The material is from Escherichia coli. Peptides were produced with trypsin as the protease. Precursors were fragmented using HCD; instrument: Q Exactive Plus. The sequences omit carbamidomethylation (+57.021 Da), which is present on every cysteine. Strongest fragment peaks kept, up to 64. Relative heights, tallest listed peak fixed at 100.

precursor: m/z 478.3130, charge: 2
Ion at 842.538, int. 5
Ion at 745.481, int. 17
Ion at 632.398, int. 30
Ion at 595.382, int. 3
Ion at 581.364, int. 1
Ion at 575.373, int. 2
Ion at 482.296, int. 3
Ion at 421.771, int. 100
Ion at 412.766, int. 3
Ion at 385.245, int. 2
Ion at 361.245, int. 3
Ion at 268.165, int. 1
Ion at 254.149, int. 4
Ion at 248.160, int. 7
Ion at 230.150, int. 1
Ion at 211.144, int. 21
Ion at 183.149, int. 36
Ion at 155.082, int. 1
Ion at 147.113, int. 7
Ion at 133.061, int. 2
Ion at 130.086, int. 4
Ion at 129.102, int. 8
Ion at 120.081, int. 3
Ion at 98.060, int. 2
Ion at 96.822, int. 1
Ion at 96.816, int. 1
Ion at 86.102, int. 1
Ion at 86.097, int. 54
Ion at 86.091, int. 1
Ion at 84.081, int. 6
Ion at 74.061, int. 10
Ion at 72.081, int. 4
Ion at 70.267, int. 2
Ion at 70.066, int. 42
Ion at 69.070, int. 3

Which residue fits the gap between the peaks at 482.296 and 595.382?
The distance between the peaks is 113.086, which fits the residue mass of leucine or isoleucine (L/I), 113.084.

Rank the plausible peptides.
IPLGTLLTK - 0.99

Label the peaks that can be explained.
70.066: immonium P
74.061: immonium T
84.081: immonium K-NH3
86.097: immonium L/I
129.102: y1-H2O
130.086: y1-NH3
147.113: y1
183.149: a2
211.144: b2
230.150: y2-H2O
248.160: y2
268.165: internal PLG
361.245: y3
385.245: internal LGTL
412.766: y8-H2O^2
421.771: y8^2
482.296: b5
575.373: y5
595.382: b6
632.398: y6
745.481: y7
842.538: y8

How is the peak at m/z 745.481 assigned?
The signal at m/z 745.481 corresponds to y7, namely the last 7 residues (LGTLLTK), charge 1+.

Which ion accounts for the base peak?
m/z 421.771, ion y8^2, the last 8 residues (PLGTLLTK), charge 2+.

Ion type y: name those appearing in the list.
y1, y2, y3, y5, y6, y7 and y8.

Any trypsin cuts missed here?
There are none.